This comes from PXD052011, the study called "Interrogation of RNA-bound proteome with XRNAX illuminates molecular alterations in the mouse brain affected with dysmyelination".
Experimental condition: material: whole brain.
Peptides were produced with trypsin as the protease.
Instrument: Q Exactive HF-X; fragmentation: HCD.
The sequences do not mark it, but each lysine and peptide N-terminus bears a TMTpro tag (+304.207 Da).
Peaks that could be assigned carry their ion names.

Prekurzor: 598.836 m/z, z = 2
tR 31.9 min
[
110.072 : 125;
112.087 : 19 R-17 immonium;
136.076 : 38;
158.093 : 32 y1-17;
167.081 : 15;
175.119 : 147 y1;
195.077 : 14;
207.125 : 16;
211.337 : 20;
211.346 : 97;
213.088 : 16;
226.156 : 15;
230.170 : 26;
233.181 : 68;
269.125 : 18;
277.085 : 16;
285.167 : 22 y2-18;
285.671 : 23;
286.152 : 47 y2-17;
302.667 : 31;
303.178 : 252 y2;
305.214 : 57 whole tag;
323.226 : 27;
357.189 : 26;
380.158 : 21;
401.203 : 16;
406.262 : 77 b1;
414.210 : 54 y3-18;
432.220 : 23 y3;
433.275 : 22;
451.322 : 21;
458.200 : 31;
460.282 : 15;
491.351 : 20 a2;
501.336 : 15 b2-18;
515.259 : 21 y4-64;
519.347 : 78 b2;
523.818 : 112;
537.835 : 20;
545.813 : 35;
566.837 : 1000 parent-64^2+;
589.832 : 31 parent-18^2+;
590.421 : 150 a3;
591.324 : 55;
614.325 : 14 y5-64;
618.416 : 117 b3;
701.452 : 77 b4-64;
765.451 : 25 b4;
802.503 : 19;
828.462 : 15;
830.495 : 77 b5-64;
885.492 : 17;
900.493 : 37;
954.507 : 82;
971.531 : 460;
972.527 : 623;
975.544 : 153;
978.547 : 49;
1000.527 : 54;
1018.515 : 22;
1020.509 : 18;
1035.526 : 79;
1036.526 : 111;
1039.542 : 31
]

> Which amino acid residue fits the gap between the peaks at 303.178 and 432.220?
The residue matching the gap of 129.042 is glutamate (E), residue mass 129.043.

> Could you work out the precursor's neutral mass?
1195.657 Da. Working: subtract the proton mass 1.00728 from the m/z, then multiply by 2.

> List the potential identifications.
TLVM(ox)EQR
Confidence: 0.99

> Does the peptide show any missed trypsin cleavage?
Count: 0.